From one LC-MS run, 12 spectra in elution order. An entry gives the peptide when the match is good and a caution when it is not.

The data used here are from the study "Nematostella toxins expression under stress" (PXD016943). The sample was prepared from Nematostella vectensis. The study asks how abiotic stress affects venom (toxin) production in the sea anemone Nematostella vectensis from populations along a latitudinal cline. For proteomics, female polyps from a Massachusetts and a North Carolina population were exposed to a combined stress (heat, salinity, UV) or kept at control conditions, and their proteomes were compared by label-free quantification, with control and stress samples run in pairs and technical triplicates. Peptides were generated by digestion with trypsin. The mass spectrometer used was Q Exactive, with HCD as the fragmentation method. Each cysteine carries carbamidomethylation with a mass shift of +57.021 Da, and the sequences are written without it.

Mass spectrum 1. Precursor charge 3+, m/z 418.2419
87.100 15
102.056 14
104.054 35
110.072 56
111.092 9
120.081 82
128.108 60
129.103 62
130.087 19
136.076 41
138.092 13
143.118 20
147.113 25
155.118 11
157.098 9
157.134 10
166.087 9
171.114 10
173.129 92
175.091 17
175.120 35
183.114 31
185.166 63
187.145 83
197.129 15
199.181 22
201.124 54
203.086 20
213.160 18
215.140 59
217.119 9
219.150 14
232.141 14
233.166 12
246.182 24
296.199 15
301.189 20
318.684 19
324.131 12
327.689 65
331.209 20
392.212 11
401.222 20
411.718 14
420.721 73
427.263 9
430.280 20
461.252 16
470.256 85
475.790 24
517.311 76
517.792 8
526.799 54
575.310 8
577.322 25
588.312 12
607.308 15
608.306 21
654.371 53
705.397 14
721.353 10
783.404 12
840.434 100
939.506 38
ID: VTLVGEHSVVGR
P(correct): 99%
Mass error: +8.2 ppm; Cleavages seen: 11 of 11; Protein match: Superoxide dismutase [Cu-Zn] (NEMVEDRAFT_v1g165732, A7S2P2)
Fragment assignments: imm(E) (102.06), imm(H) (110.07), int. VG-CO (129.10), int. VG (157.10), a_2 (173.13), y_1 (175.12), b_2-H2O (183.11), int. LV-CO (185.17), int. TL-CO (187.15), int. TL-H2O (197.13), b_2 (201.12), int. LV (213.16), int. TL (215.14), y_2 (232.14), b_3-H2O (296.20), y_6-H2O++ (318.68), int. GEH (324.13), y_6++ (327.69), y_3 (331.21), y_7++ (392.21), y_8-H2O++ (411.72), y_8++ (420.72), y_4 (430.28), y_9-H2O++ (461.25), y_9++ (470.26), y_5 (517.31), y_10-H2O++ (517.79), y_10++ (526.80), y_11++ (577.32), y_6 (654.37), y_8 (840.43), y_9 (939.51)

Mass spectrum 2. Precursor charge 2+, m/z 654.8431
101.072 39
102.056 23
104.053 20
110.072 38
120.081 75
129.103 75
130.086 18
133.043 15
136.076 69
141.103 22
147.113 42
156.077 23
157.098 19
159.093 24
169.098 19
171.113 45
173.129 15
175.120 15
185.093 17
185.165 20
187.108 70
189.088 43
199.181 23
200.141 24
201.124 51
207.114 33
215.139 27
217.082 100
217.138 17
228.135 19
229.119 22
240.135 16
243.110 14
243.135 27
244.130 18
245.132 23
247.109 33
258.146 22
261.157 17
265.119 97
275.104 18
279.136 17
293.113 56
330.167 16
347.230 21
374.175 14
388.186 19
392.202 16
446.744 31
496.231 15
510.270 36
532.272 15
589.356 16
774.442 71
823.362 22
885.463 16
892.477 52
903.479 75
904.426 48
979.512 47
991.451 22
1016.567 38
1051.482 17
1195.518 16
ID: SEISPADYIVSK
P(correct): 65%
Fragment assignments: imm(E) (102.06), y_1-H2O (129.10), y_1-NH3 (130.09), imm(Y) (136.08), y_1 (147.11), a_2 (189.09), b_2 (217.08), b_3 (330.17), y_8++ (446.74), y_8 (892.48), y_9 (979.51)

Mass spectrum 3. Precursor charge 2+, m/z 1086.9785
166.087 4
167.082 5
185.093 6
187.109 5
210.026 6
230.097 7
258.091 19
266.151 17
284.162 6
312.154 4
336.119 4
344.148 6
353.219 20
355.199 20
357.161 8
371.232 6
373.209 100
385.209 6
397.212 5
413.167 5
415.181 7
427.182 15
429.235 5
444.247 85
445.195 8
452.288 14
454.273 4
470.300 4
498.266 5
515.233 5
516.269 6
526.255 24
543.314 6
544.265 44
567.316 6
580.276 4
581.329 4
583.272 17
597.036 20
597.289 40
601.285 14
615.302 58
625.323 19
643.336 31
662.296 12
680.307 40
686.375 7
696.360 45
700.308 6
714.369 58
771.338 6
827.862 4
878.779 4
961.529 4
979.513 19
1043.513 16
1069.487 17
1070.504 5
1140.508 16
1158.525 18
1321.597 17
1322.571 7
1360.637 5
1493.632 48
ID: TSCTLHASNSVYGDPCVGTF
P(correct): 90%
Mass error: +7.9 ppm; Cleavages seen: 6 of 19; Protein match: SUEL-type lectin domain-containing protein (NEMVEDRAFT_v1g124712, A7SND5)
Fragment assignments: y_1 (166.09), y_6-H2O (662.30), y_6 (680.31), b_6 (700.31), b_7 (771.34), b_11-H2O (1140.51), b_11 (1158.53), b_12 (1321.60), b_14 (1493.63)

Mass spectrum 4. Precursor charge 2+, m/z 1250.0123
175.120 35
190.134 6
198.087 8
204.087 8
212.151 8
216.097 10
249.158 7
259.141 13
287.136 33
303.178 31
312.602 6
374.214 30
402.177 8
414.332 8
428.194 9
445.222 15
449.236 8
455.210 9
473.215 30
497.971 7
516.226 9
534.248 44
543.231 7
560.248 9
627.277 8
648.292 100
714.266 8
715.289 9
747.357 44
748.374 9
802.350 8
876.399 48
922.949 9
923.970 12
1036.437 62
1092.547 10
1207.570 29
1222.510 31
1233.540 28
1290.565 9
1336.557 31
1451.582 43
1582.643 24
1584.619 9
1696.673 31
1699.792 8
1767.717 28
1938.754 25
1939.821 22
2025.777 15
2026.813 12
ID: ASGAWSGNANMDNWCEVNCAQR picked at isotope +1
P(correct): 99%
Cleavages seen: 18 of 21; Protein match: Chitin-binding type-4 domain-containing protein (NEMVEDRAFT_v1g216683, A7SSA4)
Fragment assignments: y_1 (175.12), b_3-H2O (198.09), b_3 (216.10), a_4 (259.14), b_4 (287.14), y_2 (303.18), y_3 (374.21), int. SGAW (402.18), a_5 (445.22), b_5-H2O (455.21), b_5 (473.22), y_4 (534.25), b_6 (560.25), y_5 (648.29), y_6 (747.36), b_9 (802.35), y_7 (876.40), y_8 (1036.44), y_9 (1222.51), y_10 (1336.56), y_11 (1451.58), y_12 (1582.64), y_13 (1696.67), y_14 (1767.72), y_16 (1938.75), y_17 (2025.78)

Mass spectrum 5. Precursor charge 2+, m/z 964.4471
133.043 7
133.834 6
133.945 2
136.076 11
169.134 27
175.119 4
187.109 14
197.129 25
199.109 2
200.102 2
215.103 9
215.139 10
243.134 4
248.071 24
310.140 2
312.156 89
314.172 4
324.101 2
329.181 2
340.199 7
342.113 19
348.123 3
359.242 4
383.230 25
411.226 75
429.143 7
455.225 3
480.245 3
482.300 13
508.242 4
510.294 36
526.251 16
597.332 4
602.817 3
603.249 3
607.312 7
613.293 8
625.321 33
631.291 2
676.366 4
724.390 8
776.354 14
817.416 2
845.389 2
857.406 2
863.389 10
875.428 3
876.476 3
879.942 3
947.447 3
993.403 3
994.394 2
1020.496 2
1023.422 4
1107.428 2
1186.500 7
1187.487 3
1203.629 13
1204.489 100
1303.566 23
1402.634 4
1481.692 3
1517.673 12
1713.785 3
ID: DVPVDVVPNKDGTYSCY
P(correct): 99%
Mass error: +6.6 ppm; Cleavages seen: 9 of 16; Protein match: Calponin-homology (CH) domain-containing protein (NEMVEDRAFT_v1g239614, A7RNL3)
Fragment assignments: imm(C(cam)) (133.04), imm(Y) (136.08), int. VP-CO (169.13), a_2 (187.11), int. VP (197.13), b_2 (215.10), int. SC (248.07), b_3 (312.16), int. VDV (314.17), y_2-H2O (324.10), int. PNK (340.20), y_2 (342.11), a_4 (383.23), b_4 (411.23), y_3 (429.14), int. PNKD (455.23), b_5-H2O (508.24), int. PVDVV (510.29), b_5 (526.25), b_6-H2O (607.31), int. PNKDGT (613.29), b_6 (625.32), b_7 (724.39), y_8 (993.40), y_10 (1204.49), y_11 (1303.57), y_12 (1402.63), y_13 (1517.67), y_15 (1713.79)

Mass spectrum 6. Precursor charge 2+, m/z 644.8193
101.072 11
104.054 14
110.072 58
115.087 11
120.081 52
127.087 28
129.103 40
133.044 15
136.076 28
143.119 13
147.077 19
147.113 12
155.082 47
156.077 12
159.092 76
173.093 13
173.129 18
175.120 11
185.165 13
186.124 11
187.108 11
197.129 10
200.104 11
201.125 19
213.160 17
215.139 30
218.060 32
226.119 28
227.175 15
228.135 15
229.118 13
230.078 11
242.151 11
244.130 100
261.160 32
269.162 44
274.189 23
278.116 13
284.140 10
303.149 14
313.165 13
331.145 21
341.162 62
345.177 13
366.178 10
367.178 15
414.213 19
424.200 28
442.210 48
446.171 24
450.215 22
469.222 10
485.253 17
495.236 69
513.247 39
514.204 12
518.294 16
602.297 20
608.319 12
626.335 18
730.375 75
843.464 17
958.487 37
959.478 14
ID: CGIDLPDLETR
P(correct): 99%
Mass error: +8.6 ppm; Cleavages seen: 6 of 10
Fragment assignments: a_1 (133.04), y_1 (175.12), b_2 (218.06), a_3 (303.15), b_3 (331.15), b_4 (446.17), y_4 (518.29), y_6 (730.38), y_7 (843.46), y_8 (958.49)

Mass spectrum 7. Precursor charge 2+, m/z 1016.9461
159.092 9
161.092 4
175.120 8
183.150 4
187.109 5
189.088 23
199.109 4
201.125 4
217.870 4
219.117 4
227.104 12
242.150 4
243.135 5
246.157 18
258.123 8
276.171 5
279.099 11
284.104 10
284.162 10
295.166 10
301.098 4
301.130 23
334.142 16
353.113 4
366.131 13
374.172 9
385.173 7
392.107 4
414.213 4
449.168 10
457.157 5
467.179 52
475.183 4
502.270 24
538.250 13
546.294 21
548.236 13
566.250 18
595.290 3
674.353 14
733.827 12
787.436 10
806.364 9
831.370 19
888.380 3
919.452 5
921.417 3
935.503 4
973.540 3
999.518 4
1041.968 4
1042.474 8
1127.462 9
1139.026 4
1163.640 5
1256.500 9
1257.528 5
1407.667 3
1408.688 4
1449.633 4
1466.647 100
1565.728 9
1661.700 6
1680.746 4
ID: AWNPFDDHMIATGSEDAR
P(correct): 60%
Fragment assignments: imm(W) (159.09), y_1 (175.12), y_2 (246.16), b_2 (258.12), y_8 (806.36), y_15++ (831.37), y_16++ (888.38), y_9 (919.45), y_15 (1661.70)

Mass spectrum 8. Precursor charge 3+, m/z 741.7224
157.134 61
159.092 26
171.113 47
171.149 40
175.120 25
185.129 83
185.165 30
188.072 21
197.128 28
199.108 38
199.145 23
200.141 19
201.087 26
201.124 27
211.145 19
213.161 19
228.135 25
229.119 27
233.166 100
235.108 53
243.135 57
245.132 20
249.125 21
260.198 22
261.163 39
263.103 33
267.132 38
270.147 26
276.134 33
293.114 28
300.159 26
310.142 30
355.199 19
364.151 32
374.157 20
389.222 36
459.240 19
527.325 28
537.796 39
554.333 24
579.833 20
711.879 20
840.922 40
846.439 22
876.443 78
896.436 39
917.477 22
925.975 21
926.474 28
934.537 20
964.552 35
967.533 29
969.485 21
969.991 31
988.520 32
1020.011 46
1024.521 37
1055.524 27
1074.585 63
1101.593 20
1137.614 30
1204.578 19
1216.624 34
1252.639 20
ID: IATSVAEEGLDIKDCSFVIR
P(correct): 99%
Mass error: +9.0 ppm; Cleavages seen: 12 of 19
Fragment assignments: a_2 (157.13), y_1 (175.12), b_2 (185.13), int. VAE (300.16), b_4-H2O (355.20), y_12++ (711.88), y_14++ (840.92), y_15++ (876.44), y_7 (896.44), y_16++ (925.98), y_16++ iso1 (926.47), y_17++ (969.49), y_17++ iso1 (969.99), y_18++ (1020.01), y_8 (1024.52), y_19++ (1055.52), y_9 (1137.61), y_10 (1252.64)

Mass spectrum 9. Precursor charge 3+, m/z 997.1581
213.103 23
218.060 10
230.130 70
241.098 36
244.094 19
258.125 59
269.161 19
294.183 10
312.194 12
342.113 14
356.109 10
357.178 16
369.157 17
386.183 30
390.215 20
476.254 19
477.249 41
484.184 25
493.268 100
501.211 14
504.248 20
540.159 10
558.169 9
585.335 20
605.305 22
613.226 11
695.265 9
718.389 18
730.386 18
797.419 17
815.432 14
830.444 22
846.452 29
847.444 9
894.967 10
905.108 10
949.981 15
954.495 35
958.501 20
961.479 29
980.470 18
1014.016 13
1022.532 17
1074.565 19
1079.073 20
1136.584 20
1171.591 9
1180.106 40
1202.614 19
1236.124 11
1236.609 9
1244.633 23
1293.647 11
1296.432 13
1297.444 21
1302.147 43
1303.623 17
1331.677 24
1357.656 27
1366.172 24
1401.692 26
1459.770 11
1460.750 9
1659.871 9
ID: WAQDESDLQQQSLKEQLDQLQSGWK picked at isotope +1
P(correct): 99%
Cleavages seen: 20 of 24; Protein match: Spectrin beta chain (NEMVEDRAFT_v1g165235, A7S1C0)
Fragment assignments: a_2 (230.13), int. QD (244.09), b_2 (258.13), int. DLQ (357.18), b_3-NH3 (369.16), b_3 (386.18), y_3 (390.22), y_4 (477.25), b_4-NH3 (484.18), b_4 (501.21), y_5 (605.31), b_5-NH3 (613.23), y_6 (718.39), y_12++ (730.39), y_14++ (830.44), y_7 (846.45), y_16-NH3++ (949.98), y_16++ (958.50), y_8 (961.48), y_17-NH3++ (1014.02), y_17++ (1022.53), y_9 (1074.57), y_18++ (1079.07), y_19++ (1136.58), y_20-NH3++ (1171.59), y_20++ (1180.11), y_10 (1202.61), y_21-NH3++ (1236.12), y_21++ (1244.63), y_22++ (1302.15), y_11 (1331.68), y_23-NH3++ (1357.66), y_23++ (1366.17), y_24++ (1401.69), y_12 (1459.77), y_14 (1659.87)

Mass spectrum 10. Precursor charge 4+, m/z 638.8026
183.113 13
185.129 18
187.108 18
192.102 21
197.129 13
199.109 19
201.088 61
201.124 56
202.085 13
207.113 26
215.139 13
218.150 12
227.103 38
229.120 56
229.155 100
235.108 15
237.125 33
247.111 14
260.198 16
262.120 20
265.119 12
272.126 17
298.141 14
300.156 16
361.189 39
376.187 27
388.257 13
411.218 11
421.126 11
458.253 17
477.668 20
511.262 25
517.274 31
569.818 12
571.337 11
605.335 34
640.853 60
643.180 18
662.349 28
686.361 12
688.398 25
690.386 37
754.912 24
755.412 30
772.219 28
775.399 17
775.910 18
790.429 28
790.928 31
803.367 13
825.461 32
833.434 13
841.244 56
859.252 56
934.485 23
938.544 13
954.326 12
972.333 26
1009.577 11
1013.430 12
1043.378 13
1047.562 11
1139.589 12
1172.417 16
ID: HCDDDESLAEVAAEALHNSVGALK picked at isotope +1
P(correct): 99%
Cleavages seen: 15 of 23; Protein match: Uncharacterized protein (NEMVEDRAFT_v1g243062, A7S5T7)
Fragment assignments: y_2 (260.20), int. AAE (272.13), int. AEV (300.16), y_4 (388.26), b_7-H2O++ (421.13), b_8-H2O++ (477.67), y_11++ (569.82), y_12++ (605.34), y_13++ (640.85), b_5 (643.18), y_7 (688.40), y_14++ (690.39), y_15++ (754.91), y_15++ iso1 (755.41), b_6 (772.22), y_16++ (790.43), y_16++ iso1 (790.93), y_8 (825.46), b_7-H2O (841.24), b_7 (859.25), y_9 (938.54), b_8-H2O (954.33), b_8 (972.33), y_10 (1009.58), b_9 (1043.38), b_10 (1172.42)

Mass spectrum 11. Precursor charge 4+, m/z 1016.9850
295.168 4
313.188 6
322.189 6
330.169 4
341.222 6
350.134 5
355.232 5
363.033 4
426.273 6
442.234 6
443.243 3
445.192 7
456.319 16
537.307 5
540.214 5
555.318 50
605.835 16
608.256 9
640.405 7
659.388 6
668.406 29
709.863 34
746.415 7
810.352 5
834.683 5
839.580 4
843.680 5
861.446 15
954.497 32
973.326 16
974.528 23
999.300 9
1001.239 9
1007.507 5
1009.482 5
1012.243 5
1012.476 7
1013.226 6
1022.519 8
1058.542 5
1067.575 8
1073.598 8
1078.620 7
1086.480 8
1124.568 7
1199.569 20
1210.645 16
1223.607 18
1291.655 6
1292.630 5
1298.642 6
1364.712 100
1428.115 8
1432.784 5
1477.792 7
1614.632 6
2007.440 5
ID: HSEDAFEWYVNNM(+15.99)HHEEDELILVHVLDSAAIQTR picked at isotope +1
P(correct): 40%
Runners-up: HSEDAFEWYVN(+0.98)NM(+15.99)HHEEDELILVHVLDSAAIQTR (10%); HSEDAFEWYVNN(+0.98)M(+15.99)HHEEDELILVHVLDSAAIQTR (10%)
Either deamidation, or the instrument picked a heavier isotope.
Fragment assignments (best match): y_10++ (537.31), b_5 (540.21), y_11++ (605.84), y_6 (659.39), y_7 (746.42), b_20+++ (843.68), y_8 (861.45), y_9 (974.53), precursor-H2O++++ (1012.24), precursor-NH3++++ (1012.48), y_19-NH3++ (1067.58), y_10 (1073.60), y_11 (1210.65)

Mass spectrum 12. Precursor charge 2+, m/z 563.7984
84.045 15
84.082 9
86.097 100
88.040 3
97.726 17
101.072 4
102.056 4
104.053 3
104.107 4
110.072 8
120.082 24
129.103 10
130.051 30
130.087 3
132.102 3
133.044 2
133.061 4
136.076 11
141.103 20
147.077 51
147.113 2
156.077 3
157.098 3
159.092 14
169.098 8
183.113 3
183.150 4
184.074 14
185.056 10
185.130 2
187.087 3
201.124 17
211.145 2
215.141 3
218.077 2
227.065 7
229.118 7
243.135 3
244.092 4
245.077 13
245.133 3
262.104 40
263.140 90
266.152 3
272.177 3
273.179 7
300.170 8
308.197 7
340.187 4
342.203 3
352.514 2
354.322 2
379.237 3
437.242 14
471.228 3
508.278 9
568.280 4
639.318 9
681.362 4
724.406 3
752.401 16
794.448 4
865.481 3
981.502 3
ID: APPLEMLLDQ
P(correct): 99%
Mass error: +7.3 ppm; Cleavages seen: 8 of 9; Protein match: Tropomyosin (NEMVEDRAFT_v1g210012, A7SC63)
Fragment assignments: imm(E-H2O) (84.05), imm(L/I) (86.10), imm(D) (88.04), imm(Q) (101.07), imm(E) (102.06), imm(M) (104.05), y_1-NH3 (130.05), a_2 (141.10), y_1 (147.08), b_2 (169.10), int. PL-CO (183.15), int. LD-CO (201.12), int. PL (211.15), int. LE-CO (215.14), int. LD (229.12), int. LE (243.14), y_2-H2O (244.09), y_2-NH3 (245.08), int. ML (245.13), y_2 (262.10), b_3 (266.15), int. PPL (308.20), int. PLE (340.19), int. LLD (342.20), b_4 (379.24), int. PPLE (437.24), int. PLEM (471.23), b_5 (508.28), int. PPLEM (568.28), b_6 (639.32), int. PPLEML (681.36), a_7 (724.41), b_7 (752.40), b_8 (865.48)